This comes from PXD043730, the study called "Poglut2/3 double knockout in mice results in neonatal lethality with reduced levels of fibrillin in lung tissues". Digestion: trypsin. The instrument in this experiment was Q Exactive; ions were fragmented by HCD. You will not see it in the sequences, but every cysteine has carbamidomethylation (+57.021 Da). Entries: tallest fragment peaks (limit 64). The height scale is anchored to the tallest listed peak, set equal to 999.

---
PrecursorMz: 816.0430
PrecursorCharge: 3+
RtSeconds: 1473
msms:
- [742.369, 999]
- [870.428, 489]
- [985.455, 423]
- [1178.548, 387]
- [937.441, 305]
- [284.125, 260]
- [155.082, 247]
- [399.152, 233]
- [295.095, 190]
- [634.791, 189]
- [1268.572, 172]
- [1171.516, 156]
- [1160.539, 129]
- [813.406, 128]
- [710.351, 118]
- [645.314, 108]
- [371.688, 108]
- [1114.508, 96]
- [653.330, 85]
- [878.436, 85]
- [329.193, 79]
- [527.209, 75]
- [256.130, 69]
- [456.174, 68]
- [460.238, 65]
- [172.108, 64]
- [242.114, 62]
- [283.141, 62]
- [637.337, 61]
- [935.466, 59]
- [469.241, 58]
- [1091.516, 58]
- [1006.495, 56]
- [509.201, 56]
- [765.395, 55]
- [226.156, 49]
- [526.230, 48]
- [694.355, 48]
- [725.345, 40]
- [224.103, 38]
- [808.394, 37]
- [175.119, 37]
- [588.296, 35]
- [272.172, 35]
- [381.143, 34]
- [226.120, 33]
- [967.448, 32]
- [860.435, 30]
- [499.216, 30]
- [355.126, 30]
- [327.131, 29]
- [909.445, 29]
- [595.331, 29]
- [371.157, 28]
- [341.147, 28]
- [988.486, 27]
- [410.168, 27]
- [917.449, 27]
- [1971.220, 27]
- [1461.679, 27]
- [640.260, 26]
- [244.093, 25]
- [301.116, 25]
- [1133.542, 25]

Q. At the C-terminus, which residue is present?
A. Arginine (R).

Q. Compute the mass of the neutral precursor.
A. Multiplying (m/z − 1.00728) by 3 gives a neutral mass of 2445.107 Da.

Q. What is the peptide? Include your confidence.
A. GDAGPAGPKGEPGSPGEN(deam)GAPGQMGPR
Match probability: 0.99

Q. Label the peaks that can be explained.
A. 155.082 is GP internal, 175.119 is y1, 224.103 is PGS-18 internal, 226.120 is AGP internal, 226.156 is PK internal, 242.114 is PGS internal, 244.093 is b3, 272.172 is y2, 283.141 is PGQ internal, 284.125 is GEP internal, 301.116 is b4, 329.193 is y3, 341.147 is DAGP internal, 371.157 is EPGS internal, 371.688 is y7^2, 399.152 is PGEN(deam) internal, 456.174 is PGEN(deam)G internal, 460.238 is y4, 526.230 is b7, 527.209 is PGEN(deam)GA internal, 588.296 is y5, 634.791 is y13^2, 645.314 is y6, 725.345 is y7-17, 742.369 is y7, 808.394 is b10, 813.406 is y8, 870.428 is y9, 909.445 is a11, 937.441 is b11, 985.455 is y10, 1091.516 is b13, 1114.508 is y11, 1160.539 is b14-18, 1171.516 is y12, 1178.548 is b14, 1268.572 is y13, 1461.679 is b17

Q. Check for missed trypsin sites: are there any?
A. 1 left uncut: after K9.